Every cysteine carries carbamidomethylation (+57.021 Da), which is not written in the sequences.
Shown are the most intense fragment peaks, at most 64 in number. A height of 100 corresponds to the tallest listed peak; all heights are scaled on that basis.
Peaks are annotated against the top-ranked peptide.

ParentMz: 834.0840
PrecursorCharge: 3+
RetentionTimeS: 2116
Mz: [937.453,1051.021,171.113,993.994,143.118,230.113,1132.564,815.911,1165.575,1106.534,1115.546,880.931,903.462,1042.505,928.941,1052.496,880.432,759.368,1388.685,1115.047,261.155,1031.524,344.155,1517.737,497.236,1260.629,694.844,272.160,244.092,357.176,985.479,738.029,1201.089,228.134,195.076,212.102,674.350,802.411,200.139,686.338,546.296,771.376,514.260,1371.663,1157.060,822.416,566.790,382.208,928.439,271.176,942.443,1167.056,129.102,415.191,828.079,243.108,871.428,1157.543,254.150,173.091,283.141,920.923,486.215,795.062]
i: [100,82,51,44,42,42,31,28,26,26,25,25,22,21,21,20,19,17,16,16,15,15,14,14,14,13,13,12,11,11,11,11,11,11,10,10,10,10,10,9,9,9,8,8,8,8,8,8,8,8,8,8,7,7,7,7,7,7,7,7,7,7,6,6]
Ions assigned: 261.155 = y2; 546.296 = y4; 674.350 = y5; 802.411 = y6; 903.462 = y7; 1031.524 = y8; 1132.564 = y9; 566.790 = y9^2+; 1260.629 = y10; 1388.685 = y11; 694.844 = y11^2+; 1517.737 = y12; 759.368 = y12^2+; 815.911 = y13^2+; 880.432 = y14^2+; 937.453 = y15^2+; 993.994 = y16^2+; 1051.021 = y17^2+; 1115.047 = y18^2+; 1165.575 = y19^2+; 1201.089 = y20^2+; 171.113 = b2; 272.160 = b3; 514.260 = b5; 129.102 = y1-H2O; 1115.546 = y9-NH3; 1371.663 = y11-NH3; 686.338 = y11-NH3^2+; 871.428 = y14-H2O^2+; 928.439 = y15-H2O^2+; 928.941 = y15-NH3^2+; 985.479 = y16-NH3^2+; 1042.505 = y17-NH3^2+; 1106.534 = y18-NH3^2+; 1157.060 = y19-NH3^2+; 254.150 = b3-H2O; 382.208 = b4-H2O; 497.236 = b5-NH3; 143.118 = a2; 828.079 = precursor-H2O^3+; 173.091 = internal AT; 200.139 = internal NI-CO; 212.102 = internal TQ-H2O; 228.134 = internal NI; 230.113 = internal TQ; 243.108 = internal QN; 244.092 = internal NE; 344.155 = internal TQN; 357.176 = internal INE; 415.191 = internal ATQN; 486.215 = internal NELE; 880.931 = y14^2+ iso1
Candidate sequences:
#1 VATQNINELEQQTQTQQRENK: 0.99
Modifications: none
Formula: C101H170N34O40
Calculated monoisotopic mass: 2499.2314 Da
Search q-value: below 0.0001
Precursor neutral mass: 2499.230 Da
Order taken from the database: R18-E19, N20-K21

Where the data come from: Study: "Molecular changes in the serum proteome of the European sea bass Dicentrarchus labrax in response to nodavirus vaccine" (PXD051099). Sampled organism(s): Dicentrarchus labrax. The sample: material: blood serum. For digestion, trypsin was used. Note that the instrument was Orbitrap Exploris 480.